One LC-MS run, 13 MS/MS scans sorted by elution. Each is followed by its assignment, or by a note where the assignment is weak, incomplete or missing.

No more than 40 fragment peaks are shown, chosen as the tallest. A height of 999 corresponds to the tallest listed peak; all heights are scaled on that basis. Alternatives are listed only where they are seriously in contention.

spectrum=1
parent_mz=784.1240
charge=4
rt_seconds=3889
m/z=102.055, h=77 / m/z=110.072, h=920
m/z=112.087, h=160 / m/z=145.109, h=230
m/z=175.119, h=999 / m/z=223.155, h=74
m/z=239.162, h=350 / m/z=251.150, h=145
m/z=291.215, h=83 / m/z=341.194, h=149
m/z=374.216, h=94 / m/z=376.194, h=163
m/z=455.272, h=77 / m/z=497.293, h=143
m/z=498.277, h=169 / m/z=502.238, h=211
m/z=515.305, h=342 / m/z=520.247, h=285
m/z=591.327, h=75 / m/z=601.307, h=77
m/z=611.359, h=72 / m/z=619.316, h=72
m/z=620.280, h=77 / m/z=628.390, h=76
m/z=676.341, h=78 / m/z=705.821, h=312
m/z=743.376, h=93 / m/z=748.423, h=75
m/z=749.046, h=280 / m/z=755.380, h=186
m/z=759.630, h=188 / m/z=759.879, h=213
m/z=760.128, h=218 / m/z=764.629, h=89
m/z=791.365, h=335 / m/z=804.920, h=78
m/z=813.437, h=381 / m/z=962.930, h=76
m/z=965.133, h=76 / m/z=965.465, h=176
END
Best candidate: [iTRAQ4plex]-SGSGSVGN[Deamidated]GS[Phospho]SRYSPSQNSPIHHIPSRR - moderate; alternatively [iTRAQ4plex]-SGSGSVGNGSSRYS[Phospho]PSQNSPIHHIPSRR isolated at M+1 - very low
Ions assigned for the first candidate:
110.072 imm. H
112.087 imm. R-NH3
145.109 tag ion
175.119 y1
223.155 int. IH-CO
251.150 int. IH
341.194 int. PSR
376.194 b3
497.293 y4-H2O
498.277 y4-NH3
502.238 b5-H2O
515.305 y4
520.247 b5
601.307 b6-H2O
611.359 y5-NH3
619.316 b6
628.390 y5
676.341 b7
705.821 b14-H3PO4^2
748.423 y6-NH3
759.630 parent-H3PO4^4
759.879 parent-H3PO4^4 13C
760.128 parent-H3PO4^4 13C2
791.365 b8
804.920 y14-NH3^2
813.437 y14^2

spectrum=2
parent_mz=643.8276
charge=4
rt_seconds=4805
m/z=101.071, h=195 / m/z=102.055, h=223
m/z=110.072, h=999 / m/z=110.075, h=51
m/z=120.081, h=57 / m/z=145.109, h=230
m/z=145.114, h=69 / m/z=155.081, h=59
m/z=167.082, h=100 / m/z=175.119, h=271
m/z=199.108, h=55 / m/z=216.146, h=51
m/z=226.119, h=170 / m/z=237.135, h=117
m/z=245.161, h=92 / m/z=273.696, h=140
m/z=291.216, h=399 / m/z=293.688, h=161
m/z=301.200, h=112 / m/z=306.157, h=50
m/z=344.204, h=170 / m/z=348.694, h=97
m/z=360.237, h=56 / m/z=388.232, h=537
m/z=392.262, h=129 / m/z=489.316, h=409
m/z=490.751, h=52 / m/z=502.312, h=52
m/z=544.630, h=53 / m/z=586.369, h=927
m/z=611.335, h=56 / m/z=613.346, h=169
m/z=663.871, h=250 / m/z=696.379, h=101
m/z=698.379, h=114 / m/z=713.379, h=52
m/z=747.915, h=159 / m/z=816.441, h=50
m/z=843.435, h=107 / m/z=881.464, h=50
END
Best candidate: [iTRAQ4plex]-ATAPQTQHVS[Phospho]PMRQVEPPTK[iTRAQ4plex] isolated at M+1 - very high
Ions assigned:
101.071 imm. Q
102.055 imm. E
110.072 imm. H
145.109 tag ion
199.108 int. PT
216.146 b1
226.119 int. PQ
237.135 int. HV
245.161 y3^2
291.216 y1
293.688 y4^2
360.237 a3
388.232 b3
392.262 y2
489.316 y3
586.369 y4
613.346 b5
663.871 y10^2
696.379 b6-H2O
698.379 y5-NH3
747.915 y12-H3PO4^2
816.441 y13-H3PO4^2

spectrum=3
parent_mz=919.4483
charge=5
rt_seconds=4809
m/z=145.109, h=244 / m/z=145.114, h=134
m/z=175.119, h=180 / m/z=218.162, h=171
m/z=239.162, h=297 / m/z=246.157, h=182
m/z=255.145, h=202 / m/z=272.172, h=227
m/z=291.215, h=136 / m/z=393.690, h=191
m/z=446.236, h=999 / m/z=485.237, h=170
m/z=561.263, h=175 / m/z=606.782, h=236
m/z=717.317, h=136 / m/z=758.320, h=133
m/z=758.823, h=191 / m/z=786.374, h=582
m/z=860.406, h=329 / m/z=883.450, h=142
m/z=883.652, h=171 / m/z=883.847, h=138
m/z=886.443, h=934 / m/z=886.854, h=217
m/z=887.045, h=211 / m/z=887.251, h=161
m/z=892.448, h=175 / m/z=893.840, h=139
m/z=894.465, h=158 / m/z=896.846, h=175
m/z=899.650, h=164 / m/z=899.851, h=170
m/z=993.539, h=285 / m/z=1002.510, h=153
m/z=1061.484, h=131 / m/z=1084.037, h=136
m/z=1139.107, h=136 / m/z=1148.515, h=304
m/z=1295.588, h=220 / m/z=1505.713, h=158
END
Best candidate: [iTRAQ4plex]-TWHERDQDM[Oxidation]SS[Phospho]PTTMK[iTRAQ4plex]K[iTRAQ4plex]PEK[iTRAQ4plex]PLFSSTSPQDSSPR isolated at M+2 - moderate; alternatively [iTRAQ4plex]-TWHERDQDM[Oxidation]S[Phospho]SPTTMK[iTRAQ4plex]K[iTRAQ4plex]PEK[iTRAQ4plex]PLFSSTSPQDSSPR isolated at M+2 - very low
Ions assigned for the first candidate:
145.109 tag ion
175.119 y1
218.162 a1
246.157 b1
255.145 y2-NH3
272.172 y2
393.690 y7^2
446.236 y4
485.237 b6^2
561.263 y5
606.782 b8^2
758.320 b11-H3PO4^2
758.823 b11-H3PO4^2 13C
786.374 y7
993.539 y23^3
1002.510 y17^2
1061.484 y10
1148.515 y11
1295.588 y12
1505.713 y14

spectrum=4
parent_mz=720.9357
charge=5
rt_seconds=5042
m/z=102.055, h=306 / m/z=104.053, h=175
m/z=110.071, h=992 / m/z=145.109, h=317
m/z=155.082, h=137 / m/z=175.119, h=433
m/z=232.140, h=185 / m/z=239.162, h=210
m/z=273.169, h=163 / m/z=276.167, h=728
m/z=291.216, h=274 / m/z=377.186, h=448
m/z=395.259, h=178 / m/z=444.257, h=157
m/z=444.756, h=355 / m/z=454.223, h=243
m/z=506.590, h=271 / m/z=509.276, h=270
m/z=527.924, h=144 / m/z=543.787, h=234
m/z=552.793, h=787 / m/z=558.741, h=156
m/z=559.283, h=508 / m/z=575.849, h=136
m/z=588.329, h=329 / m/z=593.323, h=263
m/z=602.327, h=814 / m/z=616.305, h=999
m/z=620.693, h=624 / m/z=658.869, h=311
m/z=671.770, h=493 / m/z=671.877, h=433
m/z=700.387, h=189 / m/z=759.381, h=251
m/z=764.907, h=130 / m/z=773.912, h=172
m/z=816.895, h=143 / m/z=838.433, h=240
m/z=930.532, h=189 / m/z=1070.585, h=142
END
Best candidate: [iTRAQ4plex]-AEVGK[iTRAQ4plex]DESVITEEM[Oxidation]N[Deamidated]GK[iTRAQ4plex]EMS[Phospho]PGHGPGETR - low; alternatively [iTRAQ4plex]-AEVGK[iTRAQ4plex]DESVITEEMNGK[iTRAQ4plex]EM[Oxidation]S[Phospho]PGHGPGETR isolated at M+1 - very low; alternatively [iTRAQ4plex]-AEVGK[iTRAQ4plex]DESVITEEM[Oxidation]NGK[iTRAQ4plex]EMS[Phospho]PGHGPGETR isolated at M+1 - very low
Ions assigned for the first candidate:
102.055 imm. E
104.053 imm. M
110.071 imm. H
145.109 tag ion
155.082 int. PG
175.119 y1
276.167 y2
377.186 y7^2
444.257 b3
444.756 b6^2
454.223 y9^2
509.276 b7^2
543.787 b8-H2O^2
552.793 b8^2
559.283 y5
593.323 b9-H2O^2
602.327 b9^2
616.305 y6
658.869 b10^2
700.387 b11-H2O^2
764.907 b12-H2O^2
773.912 b12^2
838.433 b13^2

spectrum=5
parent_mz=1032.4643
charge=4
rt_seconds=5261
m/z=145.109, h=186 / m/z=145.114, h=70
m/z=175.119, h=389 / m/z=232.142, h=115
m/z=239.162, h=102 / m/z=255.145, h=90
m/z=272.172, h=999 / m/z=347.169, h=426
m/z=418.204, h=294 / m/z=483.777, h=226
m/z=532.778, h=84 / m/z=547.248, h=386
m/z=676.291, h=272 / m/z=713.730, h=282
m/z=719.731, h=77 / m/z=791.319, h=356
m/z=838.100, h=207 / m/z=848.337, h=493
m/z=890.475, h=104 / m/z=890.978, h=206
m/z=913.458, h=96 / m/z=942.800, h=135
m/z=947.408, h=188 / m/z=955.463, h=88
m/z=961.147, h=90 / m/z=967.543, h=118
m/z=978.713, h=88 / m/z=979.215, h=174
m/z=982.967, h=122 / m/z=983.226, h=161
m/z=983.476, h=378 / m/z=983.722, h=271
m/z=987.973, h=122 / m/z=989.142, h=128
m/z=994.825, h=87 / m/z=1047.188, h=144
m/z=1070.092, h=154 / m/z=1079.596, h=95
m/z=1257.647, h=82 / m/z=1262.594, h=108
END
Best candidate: [iTRAQ4plex]-SDAEEDGVTGS[Phospho]QDEEDSK[iTRAQ4plex]PK[iTRAQ4plex]AEEDEILNRS[Phospho]PR isolated at M+2 - low; alternatively [iTRAQ4plex]-SDAEEDGVT[Phospho]GSQDEEDSK[iTRAQ4plex]PK[iTRAQ4plex]AEEDEILNRS[Phospho]PR isolated at M+2 - very low; alternatively [iTRAQ4plex]-SDAEEDGVTGSQDEEDS[Phospho]K[iTRAQ4plex]PK[iTRAQ4plex]AEEDEILNRS[Phospho]PR isolated at M+2 - very low
Ions assigned for the first candidate:
145.109 tag ion
175.119 y1
232.142 b1
255.145 y2-NH3
272.172 y2
347.169 b2
418.204 b3
483.777 y8-H3PO4^2
547.248 b4
676.291 b5
791.319 b6
848.337 b7
890.475 y14-H3PO4^2
890.978 y14-H3PO4^2 13C
947.408 b8
1070.092 y16-H3PO4^2

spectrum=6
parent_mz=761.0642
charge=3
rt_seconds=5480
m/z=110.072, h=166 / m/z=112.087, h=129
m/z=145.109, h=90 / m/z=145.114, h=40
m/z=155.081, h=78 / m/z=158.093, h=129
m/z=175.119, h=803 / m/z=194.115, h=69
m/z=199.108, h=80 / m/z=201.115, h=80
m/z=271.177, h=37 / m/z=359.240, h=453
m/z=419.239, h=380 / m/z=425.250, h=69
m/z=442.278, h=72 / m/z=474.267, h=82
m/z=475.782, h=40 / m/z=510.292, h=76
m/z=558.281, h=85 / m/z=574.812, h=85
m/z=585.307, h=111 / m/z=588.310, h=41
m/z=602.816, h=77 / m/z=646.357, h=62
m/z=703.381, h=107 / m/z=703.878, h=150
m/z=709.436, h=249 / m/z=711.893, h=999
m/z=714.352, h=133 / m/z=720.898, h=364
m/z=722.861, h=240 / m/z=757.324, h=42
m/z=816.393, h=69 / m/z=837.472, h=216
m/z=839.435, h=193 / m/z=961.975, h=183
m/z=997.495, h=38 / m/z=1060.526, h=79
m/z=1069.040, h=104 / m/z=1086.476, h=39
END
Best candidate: [iTRAQ4plex]-SK[iTRAQ4plex]FADLSEAANRN[Deamidated]NDALR - moderate; alternatively [iTRAQ4plex]-SK[iTRAQ4plex]FADLSEAAN[Deamidated]RNNDALR - very low; alternatively [iTRAQ4plex]-SK[iTRAQ4plex]FADLSEAANRNN[Deamidated]DALR - very low
Ions assigned for the first candidate:
112.087 imm. R-NH3
145.109 tag ion
158.093 y1-NH3
175.119 y1
271.177 y2-NH3
359.240 y3
419.239 b5^2
474.267 y4
475.782 b6^2
510.292 b7-H2O^2
558.281 y10^2
574.812 b8-H2O^2
588.310 y5
714.352 y13-NH3^2
722.861 y13^2
837.472 b5
961.975 b15^2
997.495 b16^2

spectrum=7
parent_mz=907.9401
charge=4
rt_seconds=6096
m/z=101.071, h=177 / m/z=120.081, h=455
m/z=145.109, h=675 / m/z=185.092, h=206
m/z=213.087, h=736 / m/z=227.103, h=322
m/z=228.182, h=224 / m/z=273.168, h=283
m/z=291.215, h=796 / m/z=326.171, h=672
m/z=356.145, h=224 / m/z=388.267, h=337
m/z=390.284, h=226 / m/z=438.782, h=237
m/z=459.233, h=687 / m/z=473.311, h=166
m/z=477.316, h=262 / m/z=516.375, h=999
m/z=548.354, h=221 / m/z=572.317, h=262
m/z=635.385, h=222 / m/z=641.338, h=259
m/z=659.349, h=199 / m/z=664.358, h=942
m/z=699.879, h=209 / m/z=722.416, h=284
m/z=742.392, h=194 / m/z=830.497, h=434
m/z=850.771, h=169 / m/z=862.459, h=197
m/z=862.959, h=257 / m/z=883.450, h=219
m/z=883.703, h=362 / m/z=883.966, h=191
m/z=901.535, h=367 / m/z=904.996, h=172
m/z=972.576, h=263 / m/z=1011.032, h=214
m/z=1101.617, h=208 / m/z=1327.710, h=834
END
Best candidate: [iTRAQ4plex]-QADLSFSS[Phospho]PVEMK[iTRAQ4plex]N[Deamidated]EK[iTRAQ4plex]SEEEQSSASVK[iTRAQ4plex] - very low; alternatively [iTRAQ4plex]-QADLSFSS[Phospho]PVEMK[iTRAQ4plex]NEK[iTRAQ4plex]SEEEQSSASVK[iTRAQ4plex] isolated at M+1 - very low; alternatively [iTRAQ4plex]-QADLSFS[Phospho]SPVEMK[iTRAQ4plex]NEK[iTRAQ4plex]SEEEQSSASVK[iTRAQ4plex] isolated at M+1 - very low; alternatively [iTRAQ4plex]-QADLSFSS[Phospho]PVEMK[iTRAQ4plex]NEK[iTRAQ4plex]SEEEQ[Deamidated]SSASVK[iTRAQ4plex] - very low
Ions assigned for the first candidate:
101.071 imm. Q
120.081 imm. F
145.109 tag ion
273.168 b1
291.215 y1
326.171 int. PVE
390.284 y2
459.233 b3
477.316 y3
548.354 y4
572.317 b4
635.385 y5
641.338 b5-H2O
659.349 b5
722.416 y6
883.450 parent-H3PO4^4
883.703 parent-H3PO4^4 13C

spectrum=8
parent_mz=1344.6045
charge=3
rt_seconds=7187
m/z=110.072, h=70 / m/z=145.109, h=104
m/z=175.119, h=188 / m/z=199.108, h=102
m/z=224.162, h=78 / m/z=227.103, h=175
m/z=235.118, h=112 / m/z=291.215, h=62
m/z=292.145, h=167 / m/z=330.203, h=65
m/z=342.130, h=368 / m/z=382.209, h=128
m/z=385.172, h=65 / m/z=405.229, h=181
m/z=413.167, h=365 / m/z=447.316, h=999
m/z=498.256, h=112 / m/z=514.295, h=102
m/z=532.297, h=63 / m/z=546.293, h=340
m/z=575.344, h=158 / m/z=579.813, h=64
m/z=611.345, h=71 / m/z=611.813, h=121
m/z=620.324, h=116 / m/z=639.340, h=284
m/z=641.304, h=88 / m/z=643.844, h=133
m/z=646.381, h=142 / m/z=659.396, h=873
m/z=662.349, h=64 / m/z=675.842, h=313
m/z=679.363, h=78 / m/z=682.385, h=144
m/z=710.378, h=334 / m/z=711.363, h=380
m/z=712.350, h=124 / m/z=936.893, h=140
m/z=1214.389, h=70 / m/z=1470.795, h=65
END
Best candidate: [iTRAQ4plex]-M[Oxidation]LPHAPGVQMQAIPEDAIPEES[Phospho]GDEDEEDPDK[iTRAQ4plex]R isolated at M+2 - high
Ions assigned:
110.072 imm. H
145.109 tag ion
175.119 y1
199.108 int. PE-CO
224.162 y2^2
227.103 int. PE
235.118 int. PH
292.145 b1
330.203 y4^2
342.130 int. PED
382.209 int. PGVQ
405.229 b2
413.167 int. PEDA
447.316 y2
546.293 b9^2
575.344 b4-CH4SO
611.345 a4
611.813 b10^2
639.340 b4
641.304 int. PGVQMQ
646.381 b5-CH4SO
659.396 y4
675.842 b11^2
682.385 a5
710.378 b5
711.363 b12^2
936.893 y15-H3PO4^2
1470.795 b13-CH4SO

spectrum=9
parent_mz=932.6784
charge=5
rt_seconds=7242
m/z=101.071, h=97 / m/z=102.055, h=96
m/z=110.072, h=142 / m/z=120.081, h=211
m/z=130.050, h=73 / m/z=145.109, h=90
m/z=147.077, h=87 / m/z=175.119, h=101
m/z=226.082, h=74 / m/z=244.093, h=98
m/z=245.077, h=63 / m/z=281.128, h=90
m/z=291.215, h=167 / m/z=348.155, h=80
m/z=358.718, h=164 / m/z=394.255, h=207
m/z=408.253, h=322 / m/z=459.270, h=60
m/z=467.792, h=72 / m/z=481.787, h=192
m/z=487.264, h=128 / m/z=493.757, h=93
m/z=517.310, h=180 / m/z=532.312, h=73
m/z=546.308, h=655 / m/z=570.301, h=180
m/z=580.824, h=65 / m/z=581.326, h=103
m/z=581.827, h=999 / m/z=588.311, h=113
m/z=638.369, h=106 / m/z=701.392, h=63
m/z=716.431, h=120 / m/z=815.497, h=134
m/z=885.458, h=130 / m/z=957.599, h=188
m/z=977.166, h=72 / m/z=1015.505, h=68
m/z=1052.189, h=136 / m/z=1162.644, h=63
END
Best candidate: [iTRAQ4plex]-AK[iTRAQ4plex]GGNVFEALIQDDS[Phospho]EEEEEEEENRVLK[iTRAQ4plex]PAK[iTRAQ4plex]PEK[iTRAQ4plex] isolated at M+2 - moderate; alternatively [iTRAQ4plex]-AK[iTRAQ4plex]GGNVFEALIQDDS[Phospho]EEEEEEEEN[Deamidated]RVLK[iTRAQ4plex]PAK[iTRAQ4plex]PEK[iTRAQ4plex] isolated at M+1 - very low
Ions assigned for the first candidate:
101.071 imm. Q
102.055 imm. E
120.081 imm. F
145.109 tag ion
244.093 int. QD
291.215 y1
348.155 int. FEA
358.718 b5^2
408.253 b6^2
481.787 b7^2
517.310 y3
546.308 b8^2
581.827 b9^2
638.369 b10^2
716.431 b5
815.497 b6
957.599 y6
1162.644 b9

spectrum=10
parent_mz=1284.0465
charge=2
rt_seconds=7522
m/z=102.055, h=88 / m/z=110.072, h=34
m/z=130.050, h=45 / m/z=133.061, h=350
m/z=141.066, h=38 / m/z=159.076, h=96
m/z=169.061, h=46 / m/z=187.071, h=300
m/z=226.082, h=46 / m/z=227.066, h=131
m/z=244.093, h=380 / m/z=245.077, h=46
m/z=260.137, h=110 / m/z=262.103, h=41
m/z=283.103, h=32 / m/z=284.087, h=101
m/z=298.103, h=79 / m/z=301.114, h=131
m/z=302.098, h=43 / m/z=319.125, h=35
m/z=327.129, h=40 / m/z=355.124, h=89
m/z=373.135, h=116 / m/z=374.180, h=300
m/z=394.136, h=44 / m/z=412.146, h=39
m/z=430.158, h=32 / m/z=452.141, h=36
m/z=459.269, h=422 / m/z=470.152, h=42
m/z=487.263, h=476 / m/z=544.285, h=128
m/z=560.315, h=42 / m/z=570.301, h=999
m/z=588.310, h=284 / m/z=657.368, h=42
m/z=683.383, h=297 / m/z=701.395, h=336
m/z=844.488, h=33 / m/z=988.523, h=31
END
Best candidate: [iTRAQ4plex]-DNLTLWTS[Phospho]DM[Oxidation]QGDGEEQN[Deamidated]K[iTRAQ4plex] isolated at M+1 - very low; alternatively [iTRAQ4plex]-DNLTLWTS[Phospho]DM[Oxidation]QGDGEEQNK[iTRAQ4plex] isolated at M+2 - very low; alternatively [iTRAQ4plex]-DNLTLWTS[Phospho]DM[Oxidation]QGDGEEQ[Deamidated]NK[iTRAQ4plex] isolated at M+1 - very low; alternatively [iTRAQ4plex]-DNLTLWTS[Phospho]DM[Oxidation]Q[Deamidated]GDGEEQNK[iTRAQ4plex] isolated at M+1 - very low
Ions assigned for the first candidate:
102.055 imm. E
159.076 int. GE-CO
169.061 int. GE-H2O
187.071 int. GE
244.093 int. QN[Deamidated]
260.137 b1
284.087 int. DGE-H2O
301.114 int. QGD
302.098 int. DGE
355.124 int. EQN[Deamidated]-H2O
373.135 int. EQN[Deamidated]
374.180 b2
459.269 a3
487.263 b3
560.315 a4
570.301 b4-H2O
588.310 b4
683.383 b5-H2O
701.395 b5
988.523 b7

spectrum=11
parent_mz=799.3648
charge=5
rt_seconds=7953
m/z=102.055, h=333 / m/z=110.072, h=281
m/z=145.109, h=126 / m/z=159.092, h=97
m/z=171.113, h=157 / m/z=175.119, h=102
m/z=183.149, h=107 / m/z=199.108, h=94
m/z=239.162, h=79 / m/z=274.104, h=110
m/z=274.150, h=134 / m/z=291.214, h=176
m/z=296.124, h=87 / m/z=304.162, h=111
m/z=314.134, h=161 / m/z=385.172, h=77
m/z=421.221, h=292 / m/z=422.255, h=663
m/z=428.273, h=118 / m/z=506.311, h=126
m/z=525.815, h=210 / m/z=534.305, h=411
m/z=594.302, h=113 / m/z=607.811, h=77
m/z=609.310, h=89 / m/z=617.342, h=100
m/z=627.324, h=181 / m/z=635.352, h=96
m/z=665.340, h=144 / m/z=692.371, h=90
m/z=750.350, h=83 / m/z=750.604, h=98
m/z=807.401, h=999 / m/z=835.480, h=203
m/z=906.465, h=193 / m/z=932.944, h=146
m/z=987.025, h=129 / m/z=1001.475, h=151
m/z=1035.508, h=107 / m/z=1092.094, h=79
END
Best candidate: [iTRAQ4plex]-EFITGDVEPTDAESAWHS[Phospho]ENEEEDK[iTRAQ4plex]LAGDMK[iTRAQ4plex] isolated at M+1 - high
Ions assigned:
102.055 imm. E
110.072 imm. H
145.109 tag ion
159.092 imm. W
171.113 int. PT-CO
199.108 int. PT
274.104 int. TGD
274.150 b1
291.214 y1
296.124 int. PTD-H2O
314.134 int. PTD
385.172 int. PTDA
421.221 b2
422.255 y2
506.311 a3
525.815 y7^2
534.305 b3
594.302 y4
617.342 b4-H2O
635.352 b4
665.340 y5
692.371 b5
807.401 b6
906.465 b7
932.944 y14-H3PO4^2
1001.475 y15-H3PO4^2
1035.508 b8

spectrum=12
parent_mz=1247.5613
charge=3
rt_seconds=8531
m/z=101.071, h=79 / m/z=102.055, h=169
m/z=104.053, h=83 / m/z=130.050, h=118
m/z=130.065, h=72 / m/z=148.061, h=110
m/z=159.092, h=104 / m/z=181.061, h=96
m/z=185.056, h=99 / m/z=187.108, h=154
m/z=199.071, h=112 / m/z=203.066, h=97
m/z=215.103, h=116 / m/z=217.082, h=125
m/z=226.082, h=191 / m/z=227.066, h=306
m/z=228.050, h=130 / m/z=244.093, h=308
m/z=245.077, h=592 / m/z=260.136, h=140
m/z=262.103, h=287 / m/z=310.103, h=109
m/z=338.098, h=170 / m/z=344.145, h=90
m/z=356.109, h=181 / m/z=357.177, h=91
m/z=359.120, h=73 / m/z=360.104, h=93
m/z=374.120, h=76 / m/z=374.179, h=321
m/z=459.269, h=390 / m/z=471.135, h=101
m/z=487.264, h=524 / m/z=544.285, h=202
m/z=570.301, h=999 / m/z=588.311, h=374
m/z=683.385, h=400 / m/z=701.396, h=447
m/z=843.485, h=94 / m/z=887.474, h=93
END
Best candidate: [iTRAQ4plex]-DNLTLWTSDMQGDGEEQNK[iTRAQ4plex]EALQDVEDENQ[Deamidated] - moderate; alternatively [iTRAQ4plex]-DNLTLWTSDMQGDGEEQNK[iTRAQ4plex]EALQDVEDEN[Deamidated]Q - very low
Ions assigned for the first candidate:
101.071 imm. Q
102.055 imm. E
104.053 imm. M
130.050 y1-H2O
148.061 y1
159.092 imm. W
185.056 int. SD-H2O
187.108 int. DV-CO
203.066 int. SD
215.103 int. DV
244.093 y2-H2O
245.077 y2-NH3
260.136 b1
262.103 y2
344.145 int. DVE
357.177 int. LQD
359.120 int. DEN
374.120 y3-NH3
374.179 b2
459.269 a3
487.264 b3
570.301 b4-H2O
588.311 b4
683.385 b5-H2O
701.396 b5
887.474 b6

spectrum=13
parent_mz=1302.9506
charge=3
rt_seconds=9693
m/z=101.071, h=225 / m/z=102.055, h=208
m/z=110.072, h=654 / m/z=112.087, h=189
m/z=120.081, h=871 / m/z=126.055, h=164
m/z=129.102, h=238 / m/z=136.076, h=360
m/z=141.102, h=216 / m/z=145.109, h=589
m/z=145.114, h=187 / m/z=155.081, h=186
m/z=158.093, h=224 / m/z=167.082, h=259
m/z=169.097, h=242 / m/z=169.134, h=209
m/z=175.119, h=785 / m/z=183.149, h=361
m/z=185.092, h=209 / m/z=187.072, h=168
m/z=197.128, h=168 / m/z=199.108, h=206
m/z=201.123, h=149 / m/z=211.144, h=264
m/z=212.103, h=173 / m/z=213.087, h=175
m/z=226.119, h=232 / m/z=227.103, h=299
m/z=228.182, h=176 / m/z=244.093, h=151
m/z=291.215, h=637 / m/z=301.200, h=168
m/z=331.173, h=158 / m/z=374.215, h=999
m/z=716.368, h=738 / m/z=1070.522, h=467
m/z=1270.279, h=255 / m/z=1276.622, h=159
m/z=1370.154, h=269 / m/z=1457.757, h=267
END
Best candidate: [iTRAQ4plex]-ADLMDRLQAALDNEAGGRPAMEPGN[Deamidated]GS[Phospho]LDLGGDAAGR - low
Ions assigned:
101.071 imm. Q
102.055 imm. E
112.087 imm. R-NH3
145.109 tag ion
158.093 y1-NH3
175.119 y1
244.093 int. GDA
331.173 b2
374.215 y4
716.368 y8
1270.279 parent-H3PO4^3
1370.154 b25^2
1457.757 b12

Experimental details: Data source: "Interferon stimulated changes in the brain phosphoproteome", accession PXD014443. Organism of origin: Mus musculus. The study asks how type I interferon (IFN-α) changes protein phosphorylation in the brain. Primary mouse microglia and astrocytes were treated with IFN-α for 0, 5, 15 and 30 min, and cerebella of transgenic GIFN39 mice with brain-targeted IFN-α production were compared with wild-type mice. Conditions were multiplexed with isobaric labels, and peptides were split into phospho-enriched and non-phosphorylated populations with HILIC fractionation. Urea/thiourea lysis, reduction/alkylation, trypsin digestion, 4-plex iTRAQ labelling, phosphopeptide enrichment into single, multi and non-phosphorylated pools, offline HILIC fractionation (10 fractions), DDA on Q Exactive Plus. Conditions of this sample: material: primary astrocytes; extract: singly phosphorylated peptides; fraction: 2. Peptides were generated by digestion with trypsin.